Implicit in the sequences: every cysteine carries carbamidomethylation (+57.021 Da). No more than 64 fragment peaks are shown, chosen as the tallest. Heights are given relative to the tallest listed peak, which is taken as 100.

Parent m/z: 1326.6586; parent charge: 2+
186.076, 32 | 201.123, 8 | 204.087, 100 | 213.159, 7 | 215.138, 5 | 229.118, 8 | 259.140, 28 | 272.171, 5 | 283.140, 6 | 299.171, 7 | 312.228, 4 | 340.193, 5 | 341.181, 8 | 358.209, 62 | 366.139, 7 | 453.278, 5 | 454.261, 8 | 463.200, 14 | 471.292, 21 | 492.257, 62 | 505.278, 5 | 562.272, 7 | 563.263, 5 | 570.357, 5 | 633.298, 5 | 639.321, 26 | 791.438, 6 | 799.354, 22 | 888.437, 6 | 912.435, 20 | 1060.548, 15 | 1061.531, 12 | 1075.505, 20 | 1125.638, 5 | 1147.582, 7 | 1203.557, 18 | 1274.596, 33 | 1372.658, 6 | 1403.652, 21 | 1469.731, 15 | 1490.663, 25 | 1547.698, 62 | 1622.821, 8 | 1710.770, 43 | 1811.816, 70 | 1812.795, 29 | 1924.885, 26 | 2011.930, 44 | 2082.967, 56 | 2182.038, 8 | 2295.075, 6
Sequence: SK[Carbamyl]VLVASLTYGSEAQYLCFPGYR
How sure: 0.90
Chemical formula: C120H182N30O36S
Theoretical neutral mass: 2651.3054 Da
Precursor error: -1.0 ppm
Explained intensity: 70%
Bond coverage: 18 of 22
Precursor neutral mass: 2651.303 Da
Stretches of unproven order: S1-K2, P20-R23
Fragment ions: 492.257 y4, 639.321 y5, 799.354 y6, 912.435 y7, 1075.505 y8, 1203.557 y9, 1274.596 y10, 1403.652 y11, 1490.663 y12, 1547.698 y13, 1710.770 y14, 1811.816 y15, 1924.885 y16, 2011.930 y17, 2082.967 y18, 2182.038 y19, 2295.075 y20, 259.140 b2, 358.209 b3, 471.292 b4, 570.357 b5, 340.193 b3-H2O, 341.181 b3-NH3, 453.278 b4-H2O, 454.261 b4-NH3, 201.123 int(SL), 213.159 int(VL), 215.138 int(LT), 312.228 int(VLV)

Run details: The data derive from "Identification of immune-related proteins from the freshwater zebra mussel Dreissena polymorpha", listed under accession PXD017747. Source species: Dreissena polymorpha. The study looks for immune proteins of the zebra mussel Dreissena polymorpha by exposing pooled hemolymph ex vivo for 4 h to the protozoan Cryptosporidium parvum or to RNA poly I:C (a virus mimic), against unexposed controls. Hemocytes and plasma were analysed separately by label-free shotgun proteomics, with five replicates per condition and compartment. The protein sample was treated with trypsin for digestion. Run on Q Exactive HF.